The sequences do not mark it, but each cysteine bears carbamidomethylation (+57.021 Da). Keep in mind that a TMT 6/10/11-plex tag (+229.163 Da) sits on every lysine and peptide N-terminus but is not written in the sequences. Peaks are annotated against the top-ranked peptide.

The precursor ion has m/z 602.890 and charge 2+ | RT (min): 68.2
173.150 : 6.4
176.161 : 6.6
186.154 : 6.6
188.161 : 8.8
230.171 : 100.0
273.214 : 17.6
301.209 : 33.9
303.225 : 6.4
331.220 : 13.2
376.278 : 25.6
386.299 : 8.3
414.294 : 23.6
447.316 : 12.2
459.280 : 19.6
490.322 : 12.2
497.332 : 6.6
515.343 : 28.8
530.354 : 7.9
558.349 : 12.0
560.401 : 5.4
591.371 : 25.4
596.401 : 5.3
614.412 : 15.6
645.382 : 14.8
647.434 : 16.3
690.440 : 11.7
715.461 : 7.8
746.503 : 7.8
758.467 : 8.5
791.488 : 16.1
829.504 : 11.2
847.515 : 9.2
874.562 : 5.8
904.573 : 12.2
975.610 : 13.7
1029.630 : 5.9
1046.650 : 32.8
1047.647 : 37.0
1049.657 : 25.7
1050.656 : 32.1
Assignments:
- 230.171: whole tag
- 303.225: a1+
- 331.220: b1+
- 376.278: y1+
- 447.316: y2+
- 459.280: b2+
- 530.354: a3+
- 558.349: b3+
- 560.401: y3+
- 645.382: b4+
- 647.434: y4+
- 746.503: y5+
- 758.467: b5+
- 829.504: b6+
- 874.562: y6+
Match: TQVSLAK (99%)
Molecular formula: C48[13C]8H99N11[15N]2O15 | Calculated monoisotopic mass: 1203.7593 Da | Matched intensity: 39% | Bonds covered: 6 of 6 | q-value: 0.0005 | Source protein: histidine kinase (Dhaf_1240, B8G182) | Location: 495-501 | Protein's organism: Desulfitobacterium hafniense | Measured neutral mass: 1203.765 Da | Stretches of unproven order: none

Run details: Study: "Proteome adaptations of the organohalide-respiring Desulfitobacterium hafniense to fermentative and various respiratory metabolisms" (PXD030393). The origin of the sample is Desulfitobacterium hafniense DCB-2. Digestion protease: trypsin. Spectra were recorded on Orbitrap Fusion Lumos using HCD fragmentation.